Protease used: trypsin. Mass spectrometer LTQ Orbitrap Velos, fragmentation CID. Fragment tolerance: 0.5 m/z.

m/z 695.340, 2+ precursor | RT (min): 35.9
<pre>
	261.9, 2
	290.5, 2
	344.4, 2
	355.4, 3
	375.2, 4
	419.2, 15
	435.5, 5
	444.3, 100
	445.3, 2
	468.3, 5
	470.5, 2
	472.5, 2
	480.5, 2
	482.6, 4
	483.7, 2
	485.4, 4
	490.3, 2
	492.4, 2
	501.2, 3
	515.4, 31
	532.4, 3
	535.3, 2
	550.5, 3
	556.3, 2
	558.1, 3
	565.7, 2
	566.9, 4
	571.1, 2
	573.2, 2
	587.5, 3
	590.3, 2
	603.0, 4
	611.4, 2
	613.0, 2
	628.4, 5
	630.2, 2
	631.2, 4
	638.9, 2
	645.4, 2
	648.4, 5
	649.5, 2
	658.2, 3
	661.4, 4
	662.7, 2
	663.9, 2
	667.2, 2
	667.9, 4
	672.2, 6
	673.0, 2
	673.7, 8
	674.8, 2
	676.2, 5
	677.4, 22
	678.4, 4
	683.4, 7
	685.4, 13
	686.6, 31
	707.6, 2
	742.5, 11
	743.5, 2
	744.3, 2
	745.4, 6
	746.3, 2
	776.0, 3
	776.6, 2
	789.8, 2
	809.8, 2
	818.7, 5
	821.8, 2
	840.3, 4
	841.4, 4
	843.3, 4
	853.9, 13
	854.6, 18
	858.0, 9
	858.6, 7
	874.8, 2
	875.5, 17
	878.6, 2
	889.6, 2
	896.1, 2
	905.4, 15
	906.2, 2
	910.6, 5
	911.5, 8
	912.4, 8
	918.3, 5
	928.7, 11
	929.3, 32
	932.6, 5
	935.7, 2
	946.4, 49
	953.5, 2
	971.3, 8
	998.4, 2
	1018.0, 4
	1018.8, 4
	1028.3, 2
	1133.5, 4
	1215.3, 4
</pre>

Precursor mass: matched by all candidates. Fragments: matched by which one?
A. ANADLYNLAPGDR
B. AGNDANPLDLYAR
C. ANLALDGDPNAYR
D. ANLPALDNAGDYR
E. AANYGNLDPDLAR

Candidate A.

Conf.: 0.99
Peak labels:
444.3	y4
515.4	y5 +A
628.4	y6 +L
742.5	y7 +N
905.4	y8 +Y
1133.5	y10 +DL
485.4	b5
648.4	b6 +Y
875.5	b8 +NL
946.4	b9 +A
468.3	b5-NH3
745.4	b7-NH3
686.6	prec-H2O++
445.3	y4 iso1
649.5	b6 iso1
743.5	y7 iso1
746.3	b7-NH3 iso1